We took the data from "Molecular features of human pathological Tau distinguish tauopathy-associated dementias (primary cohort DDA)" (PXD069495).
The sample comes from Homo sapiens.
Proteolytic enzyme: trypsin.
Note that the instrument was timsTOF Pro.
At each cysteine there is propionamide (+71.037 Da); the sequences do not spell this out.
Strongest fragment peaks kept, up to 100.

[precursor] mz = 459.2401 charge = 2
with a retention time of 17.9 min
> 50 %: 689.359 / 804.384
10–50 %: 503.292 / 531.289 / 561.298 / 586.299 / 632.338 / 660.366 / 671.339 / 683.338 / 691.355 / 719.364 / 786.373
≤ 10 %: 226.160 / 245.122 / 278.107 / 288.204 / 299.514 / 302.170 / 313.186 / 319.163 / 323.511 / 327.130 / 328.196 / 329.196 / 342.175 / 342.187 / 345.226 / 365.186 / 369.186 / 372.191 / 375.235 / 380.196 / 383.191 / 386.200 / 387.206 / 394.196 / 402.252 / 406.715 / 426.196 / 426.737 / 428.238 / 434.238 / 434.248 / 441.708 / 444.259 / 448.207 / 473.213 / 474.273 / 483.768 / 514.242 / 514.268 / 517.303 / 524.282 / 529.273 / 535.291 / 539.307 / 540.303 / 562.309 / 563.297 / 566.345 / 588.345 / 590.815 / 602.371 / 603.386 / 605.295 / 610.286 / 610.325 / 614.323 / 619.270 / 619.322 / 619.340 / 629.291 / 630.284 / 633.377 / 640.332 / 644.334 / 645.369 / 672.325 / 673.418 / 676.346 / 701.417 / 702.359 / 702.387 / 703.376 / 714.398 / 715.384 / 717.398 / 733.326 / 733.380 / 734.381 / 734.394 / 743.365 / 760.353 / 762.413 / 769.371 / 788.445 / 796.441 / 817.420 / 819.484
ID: IDGTGEGLR
Estimated confidence: 0.99
Modified residues: none
Molecular formula: C37H64N12O15
Monoisotopic mass: 916.4614 Da
Error: +4.6 ppm
Share of listed intensity explained: 44%
From protein: Glutamine synthetase (GLUL, P15104)
Position in protein: 33-41
Organism: Homo sapiens
Specificity: one end was not made by the enzyme
Residues the ladder does not order: none
Fragment annotation: 288.204 = y2, 328.196 = y3-NH3, 345.226 = y3, 426.196 = b5-H2O, 474.273 = y4, 514.268 = y5-NH3, 531.289 = y5, 614.323 = y6-H2O, 630.284 = b7, 632.338 = y6, 671.339 = y7-H2O, 672.325 = y7-NH3, 689.359 = y7, 743.365 = b8, 786.373 = y8-H2O, 804.384 = y8